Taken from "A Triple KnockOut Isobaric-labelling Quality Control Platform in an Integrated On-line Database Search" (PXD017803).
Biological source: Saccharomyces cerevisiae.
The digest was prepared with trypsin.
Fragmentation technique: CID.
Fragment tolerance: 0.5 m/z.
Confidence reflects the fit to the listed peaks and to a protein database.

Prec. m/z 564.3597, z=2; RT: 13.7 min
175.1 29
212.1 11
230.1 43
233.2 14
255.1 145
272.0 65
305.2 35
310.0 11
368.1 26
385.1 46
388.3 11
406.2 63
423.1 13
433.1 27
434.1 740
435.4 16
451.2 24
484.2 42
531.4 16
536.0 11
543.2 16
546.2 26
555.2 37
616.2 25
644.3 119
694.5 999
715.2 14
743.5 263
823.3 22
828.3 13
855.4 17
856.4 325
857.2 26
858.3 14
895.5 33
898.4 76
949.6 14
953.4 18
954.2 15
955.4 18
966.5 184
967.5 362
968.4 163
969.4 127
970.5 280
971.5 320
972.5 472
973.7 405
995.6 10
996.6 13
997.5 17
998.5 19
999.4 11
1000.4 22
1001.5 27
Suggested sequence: [iTRAQ8plex]-EPIVIPR (prob. 99%)
Chemical formula: C45[13C]7H90N13[15N]O13 | Bonds covered: 5 of 6 | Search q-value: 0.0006 | Protein's organism: Saccharomyces cerevisiae
Annotation:
694.5 → y6
434.1 → b1
856.4 → b5
743.5 → b4
255.1 → y2-NH3
644.3 → b3
272.0 → y2
406.2 → a1
385.1 → y3
484.2 → y4
555.2 → precursor-H2O++
175.1 → y1
368.1 → y3-NH3
616.2 → a3